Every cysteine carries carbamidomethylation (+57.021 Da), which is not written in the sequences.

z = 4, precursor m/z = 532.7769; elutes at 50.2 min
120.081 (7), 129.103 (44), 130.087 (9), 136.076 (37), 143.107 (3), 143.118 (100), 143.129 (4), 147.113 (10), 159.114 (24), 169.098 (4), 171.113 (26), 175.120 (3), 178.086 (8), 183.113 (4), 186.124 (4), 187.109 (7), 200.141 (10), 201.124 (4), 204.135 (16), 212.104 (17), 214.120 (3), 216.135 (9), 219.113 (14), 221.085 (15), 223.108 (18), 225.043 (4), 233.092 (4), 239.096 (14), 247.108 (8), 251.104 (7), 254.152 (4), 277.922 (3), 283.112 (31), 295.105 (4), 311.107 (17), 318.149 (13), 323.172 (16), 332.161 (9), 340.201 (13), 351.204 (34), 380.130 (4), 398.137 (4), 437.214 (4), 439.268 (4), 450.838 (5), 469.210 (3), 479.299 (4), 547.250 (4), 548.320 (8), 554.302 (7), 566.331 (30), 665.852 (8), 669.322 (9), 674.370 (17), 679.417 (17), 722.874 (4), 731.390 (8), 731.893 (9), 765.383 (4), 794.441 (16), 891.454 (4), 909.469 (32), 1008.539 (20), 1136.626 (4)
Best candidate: GLM(+15.99)YSVNPNKVDDLSKFGK - very high, 99%
Mods: oxidation on M3; Calculated mass: 2127.0670 Da; Precursor error: +5.4 ppm; Bond coverage: 14 of 18; Protein's organism: Homo sapiens; Measured neutral mass: 2127.078 Da; Order not fixed by the main ion series: G1-L2, Y4-V6, P8-N9
Fragment assignments: 147.113 = y1 | 204.135 = y2 | 351.204 = y3 | 479.299 = y4 | 566.331 = y5 | 679.417 = y6 | 794.441 = y7 | 909.469 = y8 | 1008.539 = y9 | 1136.626 = y10 | 674.370 = y12^2 | 731.390 = y13^2 | 171.113 = b2 | 318.149 = b3 | 129.103 = y1-18 | 130.087 = y1-17 | 186.124 = y2-18 | 187.109 = y2-17 | 548.320 = y5-18 | 891.454 = y8-18 | 665.852 = y12-17^2 | 722.874 = y13-17^2 | 254.152 = b3-64 | 143.118 = a2 | 183.113 = int. LS-18 | 201.124 = int. LS | 212.104 = int. NP | 214.120 = int. VN | 216.135 = int. SK | 223.108 = int. YS-28 | 233.092 = int. YS-18 | 251.104 = int. YS | 283.112 = int. M(+15.99)Y-28 | 311.107 = int. M(+15.99)Y | 340.201 = int. PNK | 380.130 = int. M(+15.99)YS-18 | 398.137 = int. M(+15.99)YS | 439.268 = int. PNKV | 669.322 = int. PNKVDD | 120.081 = F immonium | 136.076 = Y immonium | 731.893 = y13^2 isotope

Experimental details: organism=Homo sapiens. The peptides come from proteins digested with trypsin. The data were collected using HCD fragmentation.